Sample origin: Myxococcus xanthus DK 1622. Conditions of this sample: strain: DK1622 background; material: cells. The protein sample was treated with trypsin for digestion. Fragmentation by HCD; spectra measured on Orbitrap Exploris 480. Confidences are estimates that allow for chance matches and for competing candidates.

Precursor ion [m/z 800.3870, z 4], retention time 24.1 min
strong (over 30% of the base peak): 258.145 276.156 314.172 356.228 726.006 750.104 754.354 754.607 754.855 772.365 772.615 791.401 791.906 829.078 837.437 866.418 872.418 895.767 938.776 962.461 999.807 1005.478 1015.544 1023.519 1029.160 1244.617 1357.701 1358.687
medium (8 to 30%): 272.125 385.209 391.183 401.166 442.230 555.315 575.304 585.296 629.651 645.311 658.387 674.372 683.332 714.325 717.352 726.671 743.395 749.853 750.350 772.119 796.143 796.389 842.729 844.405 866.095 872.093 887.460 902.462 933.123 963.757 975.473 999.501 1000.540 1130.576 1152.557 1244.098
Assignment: LAEAEAEPDKEEAKANAAAHEWYVAIDEK
ID confidence: 0.99
Competing matches: none close
Molecular formula: C140H212N36O50
Calculated mass: 3197.5153 Da
Error: +1.1 ppm
Intensity explained: 57%
Cleavages seen: 17 of 28
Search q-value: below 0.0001
Precursor neutral mass: 3197.519 Da
Labelled peaks: 276.156 is y2; 391.183 is y3; 575.304 is y5; 674.372 is y6; 837.437 is y7; 1023.519 is y8; 1152.557 is y9; 645.311 is y10++; 844.405 is y15++; 629.651 is y17+++; 829.078 is y22+++; 872.093 is y23+++; 895.767 is y24+++; 938.776 is y25+++; 962.461 is y26+++; 1005.478 is y27+++; 754.354 is y27++++; 1029.160 is y28+++; 772.119 is y28++++; 314.172 is b3; 385.209 is b4; 585.296 is b6; 714.325 is b7; 726.006 is b21+++; 258.145 is y2-H2O; 999.501 is y18-H2O++; 272.125 is int(AEA); 401.166 is int(AEAE); 754.607 is y27++++ iso1; 754.855 is y27++++ iso2; 772.365 is y28++++ iso1; 772.615 is y28++++ iso2
Further peaks fit a co-eluting peptide: NKLNDLEDALQQAK (2+, m/z 800.42): 356.228 is b3; 658.387 is y6; 902.462 is y8; 1015.544 is y9; 1130.576 is y10; 1244.617 is y11; 1357.701 is y12